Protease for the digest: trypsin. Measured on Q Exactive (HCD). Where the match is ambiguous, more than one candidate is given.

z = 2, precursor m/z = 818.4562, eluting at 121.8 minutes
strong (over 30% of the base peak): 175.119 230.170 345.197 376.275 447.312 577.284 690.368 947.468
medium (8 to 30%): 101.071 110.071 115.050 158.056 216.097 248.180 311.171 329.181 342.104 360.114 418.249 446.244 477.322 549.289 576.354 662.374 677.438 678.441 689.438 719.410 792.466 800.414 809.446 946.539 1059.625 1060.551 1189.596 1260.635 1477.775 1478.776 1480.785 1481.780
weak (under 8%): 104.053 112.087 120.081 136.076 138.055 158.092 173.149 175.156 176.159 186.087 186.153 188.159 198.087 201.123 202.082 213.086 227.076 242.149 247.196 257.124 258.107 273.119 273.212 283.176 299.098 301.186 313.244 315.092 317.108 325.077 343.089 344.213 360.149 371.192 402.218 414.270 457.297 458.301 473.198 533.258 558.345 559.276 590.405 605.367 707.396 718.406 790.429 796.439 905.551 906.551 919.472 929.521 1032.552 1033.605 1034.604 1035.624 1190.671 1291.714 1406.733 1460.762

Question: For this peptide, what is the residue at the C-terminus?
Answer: Lysine (K).

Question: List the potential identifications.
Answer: [TMT6plex]-DTMLQELEAK[TMT6plex]
Probability correct: 0.99

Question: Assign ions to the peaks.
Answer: {"376.275": "y1", "447.312": "y2", "576.354": "y3", "689.438": "y4", "946.539": "y6", "1059.625": "y7", "1190.671": "y8", "1291.714": "y9", "345.197": "b1", "446.244": "b2", "577.284": "b3", "690.368": "b4", "947.468": "b6", "1060.551": "b7", "1189.596": "b8", "1260.635": "b9", "558.345": "y3-18", "929.521": "y6-17", "559.276": "b3-18", "800.414": "b5-18", "418.249": "a2", "549.289": "a3", "662.374": "a4", "919.472": "a6", "1032.552": "a7", "809.446": "p-18^2", "242.149": "internal-LQ", "258.107": "internal-QE", "371.192": "internal-LQE", "101.071": "imm(Q)", "104.053": "imm(M)", "230.170": "cleaved tag"}

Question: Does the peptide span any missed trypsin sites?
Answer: No, none.